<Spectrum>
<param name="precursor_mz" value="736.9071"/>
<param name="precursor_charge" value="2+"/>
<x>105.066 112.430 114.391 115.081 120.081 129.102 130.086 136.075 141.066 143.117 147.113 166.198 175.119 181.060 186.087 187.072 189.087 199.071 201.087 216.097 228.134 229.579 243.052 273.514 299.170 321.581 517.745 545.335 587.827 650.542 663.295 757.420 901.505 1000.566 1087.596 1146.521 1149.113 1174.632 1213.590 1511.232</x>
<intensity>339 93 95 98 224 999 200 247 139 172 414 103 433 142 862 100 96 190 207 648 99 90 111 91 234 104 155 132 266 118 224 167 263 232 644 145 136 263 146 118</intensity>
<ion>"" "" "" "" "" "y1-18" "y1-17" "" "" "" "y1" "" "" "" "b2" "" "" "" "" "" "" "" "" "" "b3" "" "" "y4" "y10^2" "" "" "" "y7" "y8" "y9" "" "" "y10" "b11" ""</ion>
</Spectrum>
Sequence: ANLSSVQIDRELK
Probability correct: 99%
Close rivals: n/a
Modifications: none
Share of listed intensity explained: 49%
Cleavages seen: 8 of 12
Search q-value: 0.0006
Neutral mass: 1471.800 Da
Order taken from the database: A1-N2, Q7-D9, R10-E11

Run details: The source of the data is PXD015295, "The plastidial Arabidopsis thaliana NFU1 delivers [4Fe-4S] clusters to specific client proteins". The sample was obtained from Arabidopsis thaliana. Conditions of this sample: material: seedlings; time: 14 days; extract: anti-GFP co-immunoprecipitate. Protein cleavage by trypsin. The data come from Q Exactive. Charge deconvolution was applied to those fragments whose charge was readable.